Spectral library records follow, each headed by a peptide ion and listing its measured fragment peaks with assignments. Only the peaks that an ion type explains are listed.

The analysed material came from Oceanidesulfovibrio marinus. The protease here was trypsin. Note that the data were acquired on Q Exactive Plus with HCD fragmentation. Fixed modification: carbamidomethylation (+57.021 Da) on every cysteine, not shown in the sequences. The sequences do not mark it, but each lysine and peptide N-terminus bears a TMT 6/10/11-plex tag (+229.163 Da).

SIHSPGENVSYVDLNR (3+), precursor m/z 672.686
110.071 22 imm. H
136.075 13 imm. Y
155.081 13 int. PG
175.119 37 y1
230.170 13 whole tag
272.135 5 y2-NH3
284.123 19 int. PGE
284.176 28 b3++
317.202 12 b1
318.686 8 b4-H2O++
327.691 31 b4++
371.155 6 int. SPGE
376.218 8 b5++
398.166 26 int. PGEN
402.245 42 y3
402.289 7 a2
404.729 13 b6++
430.285 39 b2
460.245 14 b7-H2O++
469.249 30 b7++
497.233 9 int. PGENV
517.269 37 y4
526.272 76 b8++
539.349 13 a3
567.344 54 b3
575.806 23 b9++
610.313 16 b10-H2O++
616.341 21 y5
619.318 8 b10++
626.381 14 a4
636.367 8 b4-H2O
654.376 76 b4
666.680 10 precursor-H2O+++
667.014 15 precursor-H2O+++ iso1
681.835 14 y12++
779.404 29 y6
866.436 100 y7
965.506 21 y8
1079.547 18 y9
1265.613 9 y11
1362.661 8 y12
P(correct): 99%